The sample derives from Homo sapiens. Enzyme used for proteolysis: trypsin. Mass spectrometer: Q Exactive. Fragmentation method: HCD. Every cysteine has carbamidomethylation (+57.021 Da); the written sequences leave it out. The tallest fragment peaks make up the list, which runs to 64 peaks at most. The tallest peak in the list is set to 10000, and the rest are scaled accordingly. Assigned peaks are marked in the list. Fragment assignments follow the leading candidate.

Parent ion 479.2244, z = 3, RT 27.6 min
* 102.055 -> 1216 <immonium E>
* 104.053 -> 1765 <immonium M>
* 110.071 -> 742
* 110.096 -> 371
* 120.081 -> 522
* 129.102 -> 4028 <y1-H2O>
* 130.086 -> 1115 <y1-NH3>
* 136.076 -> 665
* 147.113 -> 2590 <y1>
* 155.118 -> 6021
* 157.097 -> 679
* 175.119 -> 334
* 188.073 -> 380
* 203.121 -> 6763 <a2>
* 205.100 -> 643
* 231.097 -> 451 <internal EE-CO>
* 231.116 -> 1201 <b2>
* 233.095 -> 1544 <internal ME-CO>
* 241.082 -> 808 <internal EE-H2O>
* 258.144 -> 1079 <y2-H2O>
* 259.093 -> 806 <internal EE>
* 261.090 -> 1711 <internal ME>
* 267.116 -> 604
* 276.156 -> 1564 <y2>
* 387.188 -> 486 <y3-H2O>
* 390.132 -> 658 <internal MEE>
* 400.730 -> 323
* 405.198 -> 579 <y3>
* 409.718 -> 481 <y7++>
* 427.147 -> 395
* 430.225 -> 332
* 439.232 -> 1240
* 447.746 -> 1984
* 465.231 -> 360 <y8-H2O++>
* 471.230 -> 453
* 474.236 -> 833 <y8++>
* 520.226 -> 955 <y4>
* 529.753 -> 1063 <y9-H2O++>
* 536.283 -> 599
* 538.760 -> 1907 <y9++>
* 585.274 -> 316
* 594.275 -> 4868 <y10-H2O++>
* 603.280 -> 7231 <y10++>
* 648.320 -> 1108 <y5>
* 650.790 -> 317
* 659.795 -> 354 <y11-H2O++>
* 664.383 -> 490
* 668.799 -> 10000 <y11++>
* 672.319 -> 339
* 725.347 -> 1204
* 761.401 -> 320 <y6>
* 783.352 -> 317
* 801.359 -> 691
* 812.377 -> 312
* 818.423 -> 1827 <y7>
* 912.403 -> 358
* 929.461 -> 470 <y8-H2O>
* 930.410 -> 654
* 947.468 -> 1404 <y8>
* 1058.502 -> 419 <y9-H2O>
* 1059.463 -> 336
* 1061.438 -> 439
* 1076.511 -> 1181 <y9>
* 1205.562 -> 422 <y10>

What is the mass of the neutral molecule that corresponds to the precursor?
The expression (m/z − 1.00728) × 3 evaluates to 1434.651 Da.

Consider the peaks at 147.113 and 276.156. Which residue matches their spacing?
The gap amounts to 129.043; the matching residue is glutamate (E) at residue mass 129.043.

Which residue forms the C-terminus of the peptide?
K, lysine.

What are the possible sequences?
* VMEEEGLKDEEK: 99%

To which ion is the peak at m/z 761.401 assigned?
m/z 761.401 is assigned as y6, that is, the last 6 residues (LKDEEK), charge 1+.